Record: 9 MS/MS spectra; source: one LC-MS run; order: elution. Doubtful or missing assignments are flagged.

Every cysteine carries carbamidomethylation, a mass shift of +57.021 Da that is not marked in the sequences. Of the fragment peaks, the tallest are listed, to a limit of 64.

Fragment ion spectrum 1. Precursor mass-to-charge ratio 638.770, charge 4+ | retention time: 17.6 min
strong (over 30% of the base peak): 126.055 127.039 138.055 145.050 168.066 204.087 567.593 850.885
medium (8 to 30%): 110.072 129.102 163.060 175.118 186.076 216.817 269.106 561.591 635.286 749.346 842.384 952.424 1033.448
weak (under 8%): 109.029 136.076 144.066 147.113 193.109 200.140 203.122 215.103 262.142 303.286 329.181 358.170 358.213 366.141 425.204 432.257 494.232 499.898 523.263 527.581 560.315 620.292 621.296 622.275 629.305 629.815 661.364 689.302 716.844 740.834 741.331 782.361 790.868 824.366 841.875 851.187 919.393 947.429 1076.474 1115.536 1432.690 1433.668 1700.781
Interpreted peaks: 175.12 is y_1; 432.26 is y_4; 560.32 is y_5; 661.36 is y_6; 1115.54 is y_10; 269.11 is b_2; 358.21 is y_3-NH3; 138.06 is HexNAc fragment; 144.07 is HexNAc fragment; 168.07 is HexNAc-2H2O; 186.08 is HexNAc-H2O; 204.09 is HexNAc; 366.14 is HexHexNAc; 499.90 is Y0(3+); 567.59 is Y1(3+); 635.29 is Y2(3+); 689.30 is Y3(3+); 749.35 is Y0(2+); 850.89 is Y1(2+); 952.42 is Y2(2+); 1033.45 is Y3(2+); 1700.78 is Y1; 110.07 is Imm-H
Proposed peptide: HMN[Glycan:HexNAc2Hex4]ETSHTQGSLR (0.90)
Calculated monoisotopic mass: 2551.0491 Da; Matched intensity: 60%

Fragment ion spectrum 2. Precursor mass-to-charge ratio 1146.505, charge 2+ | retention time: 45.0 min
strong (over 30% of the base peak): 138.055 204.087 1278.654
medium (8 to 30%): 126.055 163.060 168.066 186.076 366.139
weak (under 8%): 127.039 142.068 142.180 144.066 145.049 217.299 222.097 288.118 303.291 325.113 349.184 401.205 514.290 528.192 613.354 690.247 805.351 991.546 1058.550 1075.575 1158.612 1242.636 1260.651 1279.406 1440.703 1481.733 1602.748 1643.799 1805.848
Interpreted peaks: 349.18 is y_3; 288.12 is b_3; 401.21 is b_4; 514.29 is b_5; 613.35 is b_6; 138.06 is HexNAc fragment; 144.07 is HexNAc fragment; 168.07 is HexNAc-2H2O; 186.08 is HexNAc-H2O; 204.09 is HexNAc; 366.14 is HexHexNAc; 528.19 is Hex2HexNAc; 1075.58 is Y0; 1278.65 is Y1; 1481.73 is Y2; 1643.80 is Y3; 1805.85 is Y4
Proposed peptide: GTEILVN[Glycan:HexNAc2Hex5]SSR (0.90)
Calculated monoisotopic mass: 2290.9898 Da; Matched intensity: 80%

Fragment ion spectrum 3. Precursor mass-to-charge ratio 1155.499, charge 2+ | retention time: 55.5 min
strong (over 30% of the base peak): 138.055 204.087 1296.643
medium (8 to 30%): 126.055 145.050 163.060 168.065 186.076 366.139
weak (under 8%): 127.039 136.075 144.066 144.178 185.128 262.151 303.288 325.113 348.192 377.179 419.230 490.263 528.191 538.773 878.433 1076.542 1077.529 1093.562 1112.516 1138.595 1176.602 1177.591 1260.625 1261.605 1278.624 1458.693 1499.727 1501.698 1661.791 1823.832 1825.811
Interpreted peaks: 262.15 is y_2; 377.18 is y_3; 185.13 is b_2; 348.19 is b_3; 419.23 is b_4; 490.26 is b_5; 138.06 is HexNAc fragment; 144.07 is HexNAc fragment; 168.07 is HexNAc-2H2O; 186.08 is HexNAc-H2O; 204.09 is HexNAc; 366.14 is HexHexNAc; 528.19 is Hex2HexNAc; 1093.56 is Y0; 1296.64 is Y1; 1499.73 is Y2; 1661.79 is Y3; 1823.83 is Y4; 136.08 is Imm-Y
Proposed peptide: LAYAAIN[Glycan:HexNAc2Hex5]DSR (0.90)
Calculated monoisotopic mass: 2308.9792 Da; Matched intensity: 81%

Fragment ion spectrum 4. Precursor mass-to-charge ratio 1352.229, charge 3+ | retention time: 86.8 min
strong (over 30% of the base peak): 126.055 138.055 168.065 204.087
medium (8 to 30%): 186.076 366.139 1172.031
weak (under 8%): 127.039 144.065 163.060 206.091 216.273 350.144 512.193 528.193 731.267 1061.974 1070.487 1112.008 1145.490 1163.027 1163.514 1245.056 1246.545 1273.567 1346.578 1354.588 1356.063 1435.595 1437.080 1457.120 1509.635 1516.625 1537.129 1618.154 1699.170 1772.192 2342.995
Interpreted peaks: none
Proposed peptide: unassigned

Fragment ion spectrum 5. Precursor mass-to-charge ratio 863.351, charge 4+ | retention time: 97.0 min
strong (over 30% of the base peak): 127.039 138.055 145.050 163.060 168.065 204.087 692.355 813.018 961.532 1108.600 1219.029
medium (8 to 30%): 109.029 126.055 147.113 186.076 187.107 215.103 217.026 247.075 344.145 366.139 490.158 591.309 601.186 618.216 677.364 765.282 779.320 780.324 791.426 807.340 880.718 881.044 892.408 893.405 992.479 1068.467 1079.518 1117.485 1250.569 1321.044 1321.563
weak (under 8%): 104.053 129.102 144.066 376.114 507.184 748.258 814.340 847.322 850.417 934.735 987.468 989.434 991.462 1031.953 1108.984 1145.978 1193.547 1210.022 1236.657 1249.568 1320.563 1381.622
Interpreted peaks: none
Proposed peptide: none found

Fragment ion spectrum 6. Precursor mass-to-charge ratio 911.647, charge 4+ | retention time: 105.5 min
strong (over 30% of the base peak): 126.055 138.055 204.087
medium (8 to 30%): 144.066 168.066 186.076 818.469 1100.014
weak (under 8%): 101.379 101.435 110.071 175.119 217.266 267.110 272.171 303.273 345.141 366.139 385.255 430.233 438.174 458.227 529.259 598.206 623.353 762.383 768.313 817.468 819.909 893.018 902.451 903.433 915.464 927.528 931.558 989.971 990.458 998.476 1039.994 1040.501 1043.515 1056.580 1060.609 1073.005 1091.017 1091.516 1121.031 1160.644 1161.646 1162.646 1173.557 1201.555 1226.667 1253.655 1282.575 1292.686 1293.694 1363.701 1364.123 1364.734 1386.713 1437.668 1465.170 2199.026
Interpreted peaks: 175.12 is y_1; 623.35 is y_5; 915.46 is y_7; 1043.52 is y_8; 1253.66 is y_10; 267.11 is b_2; 138.06 is HexNAc fragment; 144.07 is HexNAc fragment; 168.07 is HexNAc-2H2O; 186.08 is HexNAc-H2O; 204.09 is HexNAc; 366.14 is HexHexNAc; 998.48 is Y0(2+); 1100.01 is Y1(2+); 1201.56 is Y2(2+); 1282.58 is Y3(2+); 2199.03 is Y1; 345.14 is int. ENT; 110.07 is Imm-H
Proposed peptide: HEN[Glycan:HexNAc5Hex3Fuc1]TSSSPIQYEFSLTR (0.90)
Calculated monoisotopic mass: 3642.5466 Da; Matched intensity: 64%

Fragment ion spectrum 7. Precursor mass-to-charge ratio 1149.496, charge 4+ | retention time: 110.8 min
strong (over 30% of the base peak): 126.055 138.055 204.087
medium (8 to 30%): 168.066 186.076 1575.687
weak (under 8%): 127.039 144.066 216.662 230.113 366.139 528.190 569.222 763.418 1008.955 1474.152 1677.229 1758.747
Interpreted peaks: none
Proposed peptide: unknown

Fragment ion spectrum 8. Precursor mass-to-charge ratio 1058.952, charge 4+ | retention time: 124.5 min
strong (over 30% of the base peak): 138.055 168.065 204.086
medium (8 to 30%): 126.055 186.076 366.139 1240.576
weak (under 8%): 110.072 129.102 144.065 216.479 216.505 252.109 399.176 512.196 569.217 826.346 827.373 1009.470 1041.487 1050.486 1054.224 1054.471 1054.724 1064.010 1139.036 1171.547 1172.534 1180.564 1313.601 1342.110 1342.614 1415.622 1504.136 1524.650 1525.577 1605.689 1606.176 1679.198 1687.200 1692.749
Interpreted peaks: 252.11 is b_2; 399.18 is b_3; 826.35 is b_8; 1171.55 is b_11; 129.10 is y_1-H2O; 1054.47 is b_10-H2O; 138.06 is HexNAc fragment; 144.07 is HexNAc fragment; 168.07 is HexNAc-2H2O; 186.08 is HexNAc-H2O; 204.09 is HexNAc; 366.14 is HexHexNAc; 512.20 is HexHexNAcFuc; 827.37 is Y1(3+); 1139.04 is Y0(2+); 1240.58 is Y1(2+); 1313.60 is Y1+Fuc(2+); 1342.11 is Y2(2+); 1504.14 is Y4(2+); 110.07 is Imm-H; 1342.61 is Y2(2+)+i
Proposed peptide: HNFGPGTDFVVEYIDSNHTK plus an N-glycan near 1956 Da; its composition is open (0.90)

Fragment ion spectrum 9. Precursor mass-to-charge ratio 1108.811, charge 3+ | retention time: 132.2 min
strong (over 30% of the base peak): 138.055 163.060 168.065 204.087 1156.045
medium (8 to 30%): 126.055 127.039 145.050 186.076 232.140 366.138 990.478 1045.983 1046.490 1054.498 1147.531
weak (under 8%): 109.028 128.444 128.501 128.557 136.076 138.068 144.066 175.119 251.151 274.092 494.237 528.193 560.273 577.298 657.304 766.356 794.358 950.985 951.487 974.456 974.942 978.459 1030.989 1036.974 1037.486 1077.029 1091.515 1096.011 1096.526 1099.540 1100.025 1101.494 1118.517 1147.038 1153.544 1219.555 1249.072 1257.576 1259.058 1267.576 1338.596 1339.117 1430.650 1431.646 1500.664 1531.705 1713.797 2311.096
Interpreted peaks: 175.12 is y_1; 232.14 is y_2; 494.24 is y_4; 657.30 is y_5; 794.36 is y_6; 990.48 is y_8; 1153.54 is y_9; 1267.58 is y_10; 1430.65 is y_11; 1531.71 is y_12; 766.36 is y_12(2+); 577.30 is b_5; 1118.52 is b_9; 560.27 is b_5-NH3; 1101.49 is b_9-NH3; 138.06 is HexNAc fragment; 144.07 is HexNAc fragment; 168.07 is HexNAc-2H2O; 186.08 is HexNAc-H2O; 204.09 is HexNAc; 366.14 is HexHexNAc; 528.19 is Hex2HexNAc; 1054.50 is Y0(2+); 1156.05 is Y1(2+); 1257.58 is Y2(2+); 1338.60 is Y3(2+); 1500.66 is Y5(2+); 2311.10 is Y1; 136.08 is Imm-Y; 1431.65 is y_11+i
Proposed peptide: YSLNVTYNYPVHYFDGR with an N-glycan of about 1216 Da, composition not settled (0.90)

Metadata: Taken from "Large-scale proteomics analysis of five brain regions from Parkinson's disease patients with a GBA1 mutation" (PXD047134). The biological material was derived from Homo sapiens. Digestion protease: trypsin. Tandem mass spectra were obtained on Q Exactive HF by means of HCD fragmentation.